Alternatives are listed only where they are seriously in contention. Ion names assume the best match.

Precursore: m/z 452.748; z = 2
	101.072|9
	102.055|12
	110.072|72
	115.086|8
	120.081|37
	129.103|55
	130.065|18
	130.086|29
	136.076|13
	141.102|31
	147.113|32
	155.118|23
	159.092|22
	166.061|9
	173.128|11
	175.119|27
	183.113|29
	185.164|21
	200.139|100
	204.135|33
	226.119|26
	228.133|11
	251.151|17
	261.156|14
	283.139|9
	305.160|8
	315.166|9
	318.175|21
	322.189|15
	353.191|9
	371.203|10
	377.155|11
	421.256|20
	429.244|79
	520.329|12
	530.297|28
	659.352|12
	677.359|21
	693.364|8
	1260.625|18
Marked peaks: immonium Q = 101.072, immonium F = 120.081, y(1)-H2O = 129.103, y(1)-NH3 = 130.086, y(1) = 147.113, a(2) = 200.139, y(2) = 204.135, int(PQ) = 226.119, b(2) = 228.133, int(PQG) = 283.139, y(3)-NH3 = 315.166, y(4) = 429.244, y(5) = 530.297, y(6)-H2O = 659.352, y(6) = 677.359
Leading candidate: NLFTPQGK
How sure: confident, 99%
Modifications: none; Elemental formula: C41H65N11O12; Calculated monoisotopic mass: 903.4814 Da; Explained intensity: 52%; Backbone bonds with an ion: 5 of 7; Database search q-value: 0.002; From protein: Mitochondrial carnitine/acylcarnitine carrier protein (Slc25a20, P97521); Location: 195-202; Stretches of unproven order: N1-L2, P5-Q6

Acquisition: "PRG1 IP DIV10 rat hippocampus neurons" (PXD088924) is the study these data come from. The sample was taken from Rattus norvegicus. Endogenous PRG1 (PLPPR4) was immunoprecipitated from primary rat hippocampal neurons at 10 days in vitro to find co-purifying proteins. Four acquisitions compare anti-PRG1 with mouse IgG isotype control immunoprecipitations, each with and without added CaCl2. The sample: material: primary hippocampal neurons, immunoprecipitate; time: 10 days in vitro. The proteins were cleaved with trypsin. Instrument = Q Exactive HF-X. Fragments with a clear isotope pattern were recalculated as singly charged ions.